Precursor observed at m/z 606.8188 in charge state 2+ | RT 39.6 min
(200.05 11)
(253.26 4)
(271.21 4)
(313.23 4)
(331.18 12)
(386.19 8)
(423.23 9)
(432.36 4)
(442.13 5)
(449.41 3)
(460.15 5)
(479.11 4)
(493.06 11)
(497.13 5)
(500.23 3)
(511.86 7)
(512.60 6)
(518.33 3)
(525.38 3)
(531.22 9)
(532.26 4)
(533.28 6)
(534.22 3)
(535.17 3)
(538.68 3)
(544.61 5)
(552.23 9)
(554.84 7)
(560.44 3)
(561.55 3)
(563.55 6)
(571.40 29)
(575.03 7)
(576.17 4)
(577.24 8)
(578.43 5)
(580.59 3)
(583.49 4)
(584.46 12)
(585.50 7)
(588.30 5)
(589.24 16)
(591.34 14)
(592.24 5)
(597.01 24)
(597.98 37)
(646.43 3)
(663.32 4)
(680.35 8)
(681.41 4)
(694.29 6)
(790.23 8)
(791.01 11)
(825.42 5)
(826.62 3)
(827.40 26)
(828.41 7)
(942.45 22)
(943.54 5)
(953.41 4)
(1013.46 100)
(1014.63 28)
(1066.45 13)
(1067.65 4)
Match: AKADFQEYLK (99%)
Precursor mass error: +3.6 ppm
Intensity explained: 59%
Bond coverage: 9 of 9
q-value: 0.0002
Order taken from the database: none
Interpreted peaks: 200.05 b(2), 253.26 b(3)-H2O, 271.21 b(3), 331.18 b(6)^2+, 386.19 b(4), 423.23 y(3), 533.28 b(5), 552.23 y(4), 571.40 y(9)^2+, 597.98 parent-H2O^2+, 663.32 y(5)-NH3, 680.35 y(5), 681.41 y(5) iso1, 790.23 b(7), 827.40 y(6), 828.41 y(6) iso1, 942.45 y(7), 943.54 y(7) iso1, 953.41 b(8), 1013.46 y(8), 1014.63 y(8) iso1, 1066.45 b(9), 1067.65 b(9) iso1

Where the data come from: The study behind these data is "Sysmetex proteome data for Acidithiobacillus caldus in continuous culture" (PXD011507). The material is from Acidithiobacillus caldus. Conditions of this sample: strain: DSM 8584; genome: GCF_000175575.2; setting: axenic continuous culture, 38 °C; medium: Mackintosh basal salt medium with 5 mM potassium tetrathionate, pH 2.0. The sample was digested using trypsin. Fragmentation was carried out by CID, with LTQ Orbitrap Elite as the instrument. Fragments were measured at unit resolution, so match them within 0.5 m/z.